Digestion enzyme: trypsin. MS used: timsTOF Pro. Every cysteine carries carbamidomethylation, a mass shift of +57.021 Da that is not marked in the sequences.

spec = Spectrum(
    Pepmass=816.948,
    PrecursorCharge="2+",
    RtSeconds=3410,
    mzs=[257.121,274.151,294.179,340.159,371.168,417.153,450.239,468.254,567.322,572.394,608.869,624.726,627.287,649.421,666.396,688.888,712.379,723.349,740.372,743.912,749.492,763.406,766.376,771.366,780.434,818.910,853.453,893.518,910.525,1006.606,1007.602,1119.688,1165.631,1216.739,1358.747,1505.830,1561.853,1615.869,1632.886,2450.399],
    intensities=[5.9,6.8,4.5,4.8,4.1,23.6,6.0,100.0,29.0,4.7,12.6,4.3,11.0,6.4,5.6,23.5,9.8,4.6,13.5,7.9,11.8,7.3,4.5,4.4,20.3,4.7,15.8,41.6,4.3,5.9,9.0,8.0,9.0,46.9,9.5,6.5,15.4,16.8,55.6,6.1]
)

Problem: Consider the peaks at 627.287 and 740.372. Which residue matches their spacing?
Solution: The gap comes to 113.085. The residue that fits is leucine or isoleucine (L/I), residue mass 113.084.

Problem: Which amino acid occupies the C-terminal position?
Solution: Lysine [K].

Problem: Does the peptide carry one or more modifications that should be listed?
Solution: Nope.

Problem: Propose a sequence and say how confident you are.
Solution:
- AGQCPLLLNVVPSHK (0.99)

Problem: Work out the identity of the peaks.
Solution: 468.254 y4, 1632.886 precursor, 1216.739 y11, 893.518 y8, 567.322 y5, 417.153 b4, 688.888 y12(2+), 780.434 y7, 853.453 b8, 1561.853 y14, 740.372 b7, 608.869 y11(2+), 627.287 b6, 712.379 a7, 1358.747 y12-18, 1165.631 b11, 1119.688 y10, 743.912 y13-18(2+), 763.406 y7-17, 450.239 y4-18, 257.121 b3, 1006.606 y9, 666.396 y6, 723.349 b7-17

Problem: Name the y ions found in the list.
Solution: y4, y5, y6, y7, y8, y9, y10, y11, y12 and y14.

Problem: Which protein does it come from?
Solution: WAP domain-containing protein (A0A8C7M4D7, Oncorhynchus mykiss), residues 87 to 101; it is shared, with other genes numbering 4.

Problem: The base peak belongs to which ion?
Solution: m/z 468.254 is labelled y4, which refers to the last 4 residues (PSHK), charge 1+.